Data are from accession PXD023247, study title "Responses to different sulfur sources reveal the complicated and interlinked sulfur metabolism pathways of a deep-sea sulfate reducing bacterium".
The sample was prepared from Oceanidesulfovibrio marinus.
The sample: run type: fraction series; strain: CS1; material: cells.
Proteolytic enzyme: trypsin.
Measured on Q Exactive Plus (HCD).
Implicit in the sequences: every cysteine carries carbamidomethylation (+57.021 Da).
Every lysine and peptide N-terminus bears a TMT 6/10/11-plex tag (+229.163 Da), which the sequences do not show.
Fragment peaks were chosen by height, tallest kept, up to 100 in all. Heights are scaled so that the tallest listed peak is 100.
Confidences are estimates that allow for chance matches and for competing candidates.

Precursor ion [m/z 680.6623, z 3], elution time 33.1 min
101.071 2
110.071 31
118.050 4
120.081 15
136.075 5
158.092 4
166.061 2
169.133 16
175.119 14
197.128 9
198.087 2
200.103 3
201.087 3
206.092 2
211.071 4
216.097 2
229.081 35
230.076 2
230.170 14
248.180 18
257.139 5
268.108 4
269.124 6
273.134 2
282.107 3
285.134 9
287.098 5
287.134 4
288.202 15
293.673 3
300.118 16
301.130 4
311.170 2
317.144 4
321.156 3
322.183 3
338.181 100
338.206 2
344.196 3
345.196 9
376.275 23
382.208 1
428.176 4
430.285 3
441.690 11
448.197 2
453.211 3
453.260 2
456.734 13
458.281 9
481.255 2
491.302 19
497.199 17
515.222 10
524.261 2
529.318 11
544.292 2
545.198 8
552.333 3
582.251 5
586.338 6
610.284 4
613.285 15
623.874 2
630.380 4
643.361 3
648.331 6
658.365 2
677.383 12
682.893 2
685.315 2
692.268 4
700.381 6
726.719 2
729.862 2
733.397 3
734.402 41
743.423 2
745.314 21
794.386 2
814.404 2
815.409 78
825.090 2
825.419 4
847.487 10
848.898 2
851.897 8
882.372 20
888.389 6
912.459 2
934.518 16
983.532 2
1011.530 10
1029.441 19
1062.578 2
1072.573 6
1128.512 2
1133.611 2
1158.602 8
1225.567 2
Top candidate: DIAGGGDPVFHYEDYR (0.99)
Precursor mass error: +3.1 ppm
Explained intensity: 60%
Backbone bonds with an ion: 15 of 15
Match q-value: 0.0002
Protein match: Epoxyqueuosine reductase QueH (queH, A0A6P1ZIF3)
Fragment ions:
110.07,imm. H
120.08,imm. F
136.08,imm. Y
158.09,y1-NH3+
169.13,internal PV-CO
175.12,y1+
197.13,internal PV
230.08,internal GGD
230.17,tag ion
257.14,internal FH-CO
273.13,internal HY-CO
285.13,internal FH
287.10,internal GGGD
301.13,internal HY
321.16,y2-NH3+
338.18,y2+
344.20,internal PVF
345.20,b1+
430.29,a2+
441.69,y6++
448.20,internal FHY
453.21,y3+
458.28,b2+
481.26,internal PVFH
515.22,y7++
529.32,b3+
545.20,internal HYED
582.25,y4+
586.34,b4+
613.29,y9++
643.36,b5+
648.33,b11++
700.38,b6+
729.86,b12++
745.31,y5+
794.39,b13++
815.41,b7+
851.90,b14++
882.37,y6+
912.46,b8+
983.53,a9+
1011.53,b9+
1029.44,y7+
1128.51,y8+
1158.60,b10+
1225.57,y9+